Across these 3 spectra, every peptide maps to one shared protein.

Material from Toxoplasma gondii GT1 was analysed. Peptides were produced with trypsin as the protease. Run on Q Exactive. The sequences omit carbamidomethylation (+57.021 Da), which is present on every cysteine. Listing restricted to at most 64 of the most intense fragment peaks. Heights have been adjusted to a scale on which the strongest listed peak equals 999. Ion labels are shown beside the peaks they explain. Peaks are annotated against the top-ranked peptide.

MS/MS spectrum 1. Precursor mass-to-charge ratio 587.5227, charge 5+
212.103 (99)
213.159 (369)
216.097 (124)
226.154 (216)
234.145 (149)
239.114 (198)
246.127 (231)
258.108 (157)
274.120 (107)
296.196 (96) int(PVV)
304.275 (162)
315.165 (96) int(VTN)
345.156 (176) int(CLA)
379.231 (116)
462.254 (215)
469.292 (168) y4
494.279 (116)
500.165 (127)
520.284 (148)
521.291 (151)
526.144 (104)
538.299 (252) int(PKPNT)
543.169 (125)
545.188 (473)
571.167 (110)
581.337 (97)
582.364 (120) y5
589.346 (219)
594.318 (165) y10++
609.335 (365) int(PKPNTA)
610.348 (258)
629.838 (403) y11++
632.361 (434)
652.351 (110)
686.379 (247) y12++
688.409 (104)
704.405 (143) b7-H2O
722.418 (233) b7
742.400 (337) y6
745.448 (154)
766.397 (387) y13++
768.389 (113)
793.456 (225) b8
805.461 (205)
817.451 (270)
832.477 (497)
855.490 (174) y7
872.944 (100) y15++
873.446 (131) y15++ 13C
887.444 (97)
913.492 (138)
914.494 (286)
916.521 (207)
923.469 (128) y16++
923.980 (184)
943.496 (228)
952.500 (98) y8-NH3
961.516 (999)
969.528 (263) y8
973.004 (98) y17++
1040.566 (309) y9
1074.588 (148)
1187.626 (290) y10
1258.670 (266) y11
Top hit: ALPKPNTAPVVTNVCLAFANICIGHKK
Certainty: 99%
Close rivals: none

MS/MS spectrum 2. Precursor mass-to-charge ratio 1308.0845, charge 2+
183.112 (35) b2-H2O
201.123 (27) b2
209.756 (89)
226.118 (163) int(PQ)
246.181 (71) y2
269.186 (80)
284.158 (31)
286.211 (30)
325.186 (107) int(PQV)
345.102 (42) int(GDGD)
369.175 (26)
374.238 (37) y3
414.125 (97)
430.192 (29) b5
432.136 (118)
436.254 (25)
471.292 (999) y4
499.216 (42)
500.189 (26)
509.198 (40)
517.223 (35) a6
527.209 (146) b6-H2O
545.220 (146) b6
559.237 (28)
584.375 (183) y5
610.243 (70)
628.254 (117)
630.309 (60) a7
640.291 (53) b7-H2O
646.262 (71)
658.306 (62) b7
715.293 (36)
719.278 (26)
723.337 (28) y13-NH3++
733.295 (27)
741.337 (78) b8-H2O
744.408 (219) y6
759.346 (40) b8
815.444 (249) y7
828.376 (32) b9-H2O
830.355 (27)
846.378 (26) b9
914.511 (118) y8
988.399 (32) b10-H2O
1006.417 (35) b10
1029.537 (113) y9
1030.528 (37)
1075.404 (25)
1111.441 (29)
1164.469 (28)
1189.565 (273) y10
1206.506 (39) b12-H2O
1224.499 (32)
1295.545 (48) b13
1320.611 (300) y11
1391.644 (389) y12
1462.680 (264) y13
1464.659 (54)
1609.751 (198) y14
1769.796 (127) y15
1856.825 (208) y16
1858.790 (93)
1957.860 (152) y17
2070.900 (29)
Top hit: ISGDGDLTSCFAAMCDVACLPQVK
Certainty: 99%
Close rivals: none

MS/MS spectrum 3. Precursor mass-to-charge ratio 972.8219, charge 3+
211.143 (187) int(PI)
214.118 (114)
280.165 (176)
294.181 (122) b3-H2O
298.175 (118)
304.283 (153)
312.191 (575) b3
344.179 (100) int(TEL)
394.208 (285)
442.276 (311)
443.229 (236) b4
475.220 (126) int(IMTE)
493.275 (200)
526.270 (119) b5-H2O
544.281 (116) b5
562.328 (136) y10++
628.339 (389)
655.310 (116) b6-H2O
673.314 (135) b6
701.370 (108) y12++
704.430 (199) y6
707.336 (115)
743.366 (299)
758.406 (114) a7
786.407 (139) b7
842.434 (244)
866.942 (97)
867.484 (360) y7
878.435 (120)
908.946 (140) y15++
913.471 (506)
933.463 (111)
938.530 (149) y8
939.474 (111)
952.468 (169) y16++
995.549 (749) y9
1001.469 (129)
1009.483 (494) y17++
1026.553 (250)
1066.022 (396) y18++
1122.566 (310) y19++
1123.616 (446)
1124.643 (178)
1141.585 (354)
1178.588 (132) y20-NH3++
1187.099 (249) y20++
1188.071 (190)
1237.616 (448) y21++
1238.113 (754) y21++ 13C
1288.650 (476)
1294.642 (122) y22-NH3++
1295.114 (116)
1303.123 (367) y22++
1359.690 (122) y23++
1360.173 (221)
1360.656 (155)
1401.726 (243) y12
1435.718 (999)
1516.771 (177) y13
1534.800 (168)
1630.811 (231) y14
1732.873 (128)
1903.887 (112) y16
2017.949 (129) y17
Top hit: TPIMTELINSWNDYDKGAYTTTLLR
Certainty: 99%
Close rivals: none

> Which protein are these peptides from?
Putative anonymous antigen-1 (TGGT1_312630, S7W1P0).